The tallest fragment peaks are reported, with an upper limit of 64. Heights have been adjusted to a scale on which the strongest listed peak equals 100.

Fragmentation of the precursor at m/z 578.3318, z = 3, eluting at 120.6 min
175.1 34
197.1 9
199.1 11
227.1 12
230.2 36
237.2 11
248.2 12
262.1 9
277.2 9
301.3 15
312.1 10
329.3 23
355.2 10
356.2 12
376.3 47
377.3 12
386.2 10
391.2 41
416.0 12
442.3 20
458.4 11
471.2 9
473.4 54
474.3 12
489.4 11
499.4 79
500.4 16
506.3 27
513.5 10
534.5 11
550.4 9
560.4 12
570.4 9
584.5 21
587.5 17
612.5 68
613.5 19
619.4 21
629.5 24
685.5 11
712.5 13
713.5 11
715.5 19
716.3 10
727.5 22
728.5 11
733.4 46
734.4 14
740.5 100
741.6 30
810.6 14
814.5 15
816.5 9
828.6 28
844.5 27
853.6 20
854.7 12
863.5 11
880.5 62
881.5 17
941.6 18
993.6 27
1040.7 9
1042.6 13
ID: (tmt)-VIGLQIFNIDTDR
Posterior probability: 99%
Mods: a TMT 6/10/11-plex tag on the N-terminus
Elemental formula: C75[13C]4H130N19[15N]O23
Theoretical neutral mass: 1731.9722 Da
Precursor error: +0.8 ppm
Backbone bonds with an ion: 11 of 12
From protein: Cell division cycle-associated protein 2 (CDCA2, Q69YH5)
Position in protein: 221-233
Fragment matches: 175.1 (y1), 391.2 (y3), 506.3 (y4), 619.4 (y5), 733.4 (y6), 880.5 (y7), 993.6 (y8), 329.3 (b1), 442.3 (b2), 499.4 (b3), 612.5 (b4), 740.5 (b5), 853.6 (b6), 863.5 (y7-NH3), 301.3 (a1), 584.5 (a4), 712.5 (a5), 500.4 (b3 isotope), 613.5 (b4 isotope), 734.4 (y6 isotope), 741.6 (b5 isotope), 854.7 (b6 isotope), 881.5 (y7 isotope)

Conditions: Sample from Homo sapiens. Proteolysis: trypsin. Run on Orbitrap Fusion, fragmented with HCD. Expect fragment mass errors of up to 0.5 m/z.